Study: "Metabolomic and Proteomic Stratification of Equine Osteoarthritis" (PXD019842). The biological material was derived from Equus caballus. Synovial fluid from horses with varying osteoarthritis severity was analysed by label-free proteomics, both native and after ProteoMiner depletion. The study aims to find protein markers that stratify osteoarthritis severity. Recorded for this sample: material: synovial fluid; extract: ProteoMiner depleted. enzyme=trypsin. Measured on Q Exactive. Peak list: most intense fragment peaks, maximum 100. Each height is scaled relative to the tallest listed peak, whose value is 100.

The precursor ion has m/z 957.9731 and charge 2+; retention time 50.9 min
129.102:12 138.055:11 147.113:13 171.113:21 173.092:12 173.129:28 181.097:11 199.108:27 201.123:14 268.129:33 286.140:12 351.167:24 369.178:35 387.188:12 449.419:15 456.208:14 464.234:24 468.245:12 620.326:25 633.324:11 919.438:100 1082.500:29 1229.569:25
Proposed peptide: SIPTSTVFYPSDGVSTEK, 0.90
Molecular formula: C85H131N19O31
Calculated mass: 1913.9258 Da
Cleavages seen: 7 of 17
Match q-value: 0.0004
Measured neutral mass: 1913.932 Da
Order not shown by the fragments: S1-I2, P3-V7, P10-D12, G13-V14, S15-E17
Labelled peaks:
- y_1-H2O, 129.102
- y_1, 147.113
- int(PT-CO), 171.113
- a_2, 173.129
- int(PT-H2O), 181.097
- int(PT), 199.108
- b_2, 201.123
- int(PTS-H2O), 268.129
- int(PTS), 286.140
- int(PTST), 387.188
- int(PSDGV), 456.208
- y_4, 464.234
- b_5-H2O, 468.245
- y_6, 620.326
- int(PTSTVF), 633.324
- y_9, 919.438
- y_10, 1082.500
- y_11, 1229.569